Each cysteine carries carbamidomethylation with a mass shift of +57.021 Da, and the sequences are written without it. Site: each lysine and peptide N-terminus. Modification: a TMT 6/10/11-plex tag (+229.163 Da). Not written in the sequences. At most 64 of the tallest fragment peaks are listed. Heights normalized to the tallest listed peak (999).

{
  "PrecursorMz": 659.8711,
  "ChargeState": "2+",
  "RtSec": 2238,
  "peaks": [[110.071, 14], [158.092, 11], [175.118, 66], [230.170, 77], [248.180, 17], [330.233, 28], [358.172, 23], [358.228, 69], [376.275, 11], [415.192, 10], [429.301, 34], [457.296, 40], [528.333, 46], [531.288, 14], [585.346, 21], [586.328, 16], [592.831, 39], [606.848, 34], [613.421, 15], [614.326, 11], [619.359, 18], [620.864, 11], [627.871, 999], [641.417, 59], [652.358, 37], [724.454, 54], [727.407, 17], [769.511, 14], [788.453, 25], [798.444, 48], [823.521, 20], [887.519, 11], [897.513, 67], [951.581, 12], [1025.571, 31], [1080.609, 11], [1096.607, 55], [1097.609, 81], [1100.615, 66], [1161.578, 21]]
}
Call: QVALM[Oxidation]VQER
Chance of being right: 99%
Matched intensity: 77%
Bonds covered: 7 of 8
From protein: aldehyde dehydrogenase (NAD(+)) (ALDH7A1, A0ABI7ZYH5)
Order taken from the database: Q7-E8
Peak identities:
158.092 y1-NH3
175.118 y1
230.170 intact tag
330.233 a1
358.228 b1
415.192 y3-NH3
429.301 a2
457.296 b2
528.333 b3
531.288 y4
613.421 a4
614.326 y5-CH4SO
627.871 precursor-CH4SO 2+
641.417 b4
724.454 b5-CH4SO
727.407 y6-CH4SO
788.453 b5
798.444 y7-CH4SO
823.521 b6-CH4SO
887.519 b6
897.513 y8-CH4SO
951.581 b7-CH4SO

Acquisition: The sample was sourced from Felis catus. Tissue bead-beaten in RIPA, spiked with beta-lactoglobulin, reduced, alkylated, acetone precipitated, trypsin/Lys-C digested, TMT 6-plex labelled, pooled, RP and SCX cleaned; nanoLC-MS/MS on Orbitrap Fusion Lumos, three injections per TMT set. Conditions of this sample: material: kidney cortex. The proteins had been digested by trypsin. Mass spectrometer used: Orbitrap Fusion Lumos.